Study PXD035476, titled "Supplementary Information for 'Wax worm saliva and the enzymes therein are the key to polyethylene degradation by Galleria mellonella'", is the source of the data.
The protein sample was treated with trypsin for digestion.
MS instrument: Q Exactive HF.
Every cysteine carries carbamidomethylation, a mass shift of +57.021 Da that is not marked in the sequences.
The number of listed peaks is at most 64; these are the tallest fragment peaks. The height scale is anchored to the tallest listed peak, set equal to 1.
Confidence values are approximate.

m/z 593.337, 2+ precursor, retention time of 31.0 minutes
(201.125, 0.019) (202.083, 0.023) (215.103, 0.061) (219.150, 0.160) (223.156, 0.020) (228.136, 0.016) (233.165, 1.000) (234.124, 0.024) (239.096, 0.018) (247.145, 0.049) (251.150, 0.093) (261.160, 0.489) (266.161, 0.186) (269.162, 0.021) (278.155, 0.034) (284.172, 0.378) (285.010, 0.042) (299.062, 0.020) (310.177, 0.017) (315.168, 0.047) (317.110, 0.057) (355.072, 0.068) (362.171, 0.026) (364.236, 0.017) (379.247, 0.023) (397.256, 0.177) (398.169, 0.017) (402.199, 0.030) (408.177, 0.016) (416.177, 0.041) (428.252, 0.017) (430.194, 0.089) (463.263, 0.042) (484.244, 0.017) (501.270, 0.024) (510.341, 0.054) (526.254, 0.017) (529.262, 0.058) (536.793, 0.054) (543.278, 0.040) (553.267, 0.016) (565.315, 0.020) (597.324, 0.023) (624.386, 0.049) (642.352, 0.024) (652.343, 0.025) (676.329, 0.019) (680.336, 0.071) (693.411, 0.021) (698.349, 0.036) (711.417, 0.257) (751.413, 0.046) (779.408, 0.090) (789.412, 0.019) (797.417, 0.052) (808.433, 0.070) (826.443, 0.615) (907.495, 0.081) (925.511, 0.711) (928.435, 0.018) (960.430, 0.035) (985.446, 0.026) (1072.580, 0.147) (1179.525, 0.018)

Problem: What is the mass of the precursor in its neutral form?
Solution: 1184.659 Da [(m/z − 1.00728) × 2].

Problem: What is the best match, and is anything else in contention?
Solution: {"LFVDSNILHK": "99%"}

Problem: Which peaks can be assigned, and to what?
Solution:
- 284.172: y2
- 397.256: y3
- 510.341: y4
- 624.386: y5
- 711.417: y6
- 826.443: y7
- 925.511: y8
- 463.263: y8++
- 1072.580: y9
- 536.793: y9++
- 261.160: b2
- 676.329: b6
- 789.412: b7
- 266.161: y2-H2O
- 379.247: y3-H2O
- 693.411: y6-H2O
- 808.433: y7-H2O
- 907.495: y8-H2O
- 233.165: a2
- 202.083: SN internal
- 215.103: VD internal
- 219.150: FV-CO internal
- 223.156: LH-CO internal
- 228.136: NI internal
- 247.145: FV internal
- 251.150: LH internal
- 315.168: SNI internal
- 317.110: DSN internal
- 362.171: FVD internal
- 364.236: ILH internal
- 416.177: VDSN internal
- 428.252: SNIL internal
- 430.194: DSNI internal